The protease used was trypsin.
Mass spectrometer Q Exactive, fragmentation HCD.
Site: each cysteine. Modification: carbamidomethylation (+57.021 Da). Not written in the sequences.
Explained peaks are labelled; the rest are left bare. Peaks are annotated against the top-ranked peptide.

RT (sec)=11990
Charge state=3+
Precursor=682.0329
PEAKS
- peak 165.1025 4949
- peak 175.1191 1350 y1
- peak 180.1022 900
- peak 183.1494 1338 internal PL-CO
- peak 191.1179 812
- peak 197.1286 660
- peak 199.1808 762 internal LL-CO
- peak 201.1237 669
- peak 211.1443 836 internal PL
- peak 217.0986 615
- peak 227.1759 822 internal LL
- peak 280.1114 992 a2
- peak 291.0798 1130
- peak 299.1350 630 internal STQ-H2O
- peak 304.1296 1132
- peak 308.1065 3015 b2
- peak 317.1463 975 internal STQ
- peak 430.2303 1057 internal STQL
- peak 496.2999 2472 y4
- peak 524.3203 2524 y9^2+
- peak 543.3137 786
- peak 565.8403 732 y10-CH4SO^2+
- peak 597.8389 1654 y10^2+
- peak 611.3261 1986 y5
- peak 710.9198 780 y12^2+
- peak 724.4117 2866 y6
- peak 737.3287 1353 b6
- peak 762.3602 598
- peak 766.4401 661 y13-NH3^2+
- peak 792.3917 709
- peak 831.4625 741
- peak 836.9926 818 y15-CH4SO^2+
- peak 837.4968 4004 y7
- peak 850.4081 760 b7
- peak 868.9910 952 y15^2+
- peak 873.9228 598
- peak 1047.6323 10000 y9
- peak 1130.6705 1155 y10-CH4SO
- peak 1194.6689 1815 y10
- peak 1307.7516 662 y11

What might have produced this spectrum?
FCSTQLLM[Oxidation]PLLIDHLAR
Posterior probability: 99%
Close rivals: n/a

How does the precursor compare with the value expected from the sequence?
theoretical_mz=682.0288; error=+6.0 ppm.

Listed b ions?
b2, b6 and b7.

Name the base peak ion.
It is y9 at m/z 1047.6323: the last 9 residues (PLLIDHLAR), charge 1+.